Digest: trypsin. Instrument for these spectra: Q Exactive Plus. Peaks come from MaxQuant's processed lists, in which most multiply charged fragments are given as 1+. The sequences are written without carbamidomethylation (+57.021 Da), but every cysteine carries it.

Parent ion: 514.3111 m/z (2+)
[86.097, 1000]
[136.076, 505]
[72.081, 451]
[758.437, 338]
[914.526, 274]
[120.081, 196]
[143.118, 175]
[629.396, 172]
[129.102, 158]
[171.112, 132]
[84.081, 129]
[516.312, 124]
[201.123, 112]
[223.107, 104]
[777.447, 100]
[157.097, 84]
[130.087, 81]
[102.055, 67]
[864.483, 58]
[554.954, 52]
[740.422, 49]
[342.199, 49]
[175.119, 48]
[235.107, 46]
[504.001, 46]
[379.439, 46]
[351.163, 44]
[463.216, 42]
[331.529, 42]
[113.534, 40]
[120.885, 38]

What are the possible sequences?
LGVELEVLR
Conf.: very high

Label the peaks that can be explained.
72.081 -> imm(V) | 86.097 -> imm(L/I) | 102.055 -> imm(E) | 129.102 -> internal-GV-CO | 143.118 -> a2 | 157.097 -> internal-GV | 171.112 -> b2 | 175.119 -> y1 | 342.199 -> internal-VEL | 516.312 -> y4 | 629.396 -> y5 | 740.422 -> b7 | 758.437 -> y6 | 914.526 -> y8

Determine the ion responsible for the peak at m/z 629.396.
At m/z 629.396 the ion is y5, which denotes the last 5 residues (LEVLR), charge 1+.

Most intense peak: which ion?
That peak, m/z 86.097, is imm(L/I): the immonium ion of leucine or isoleucine.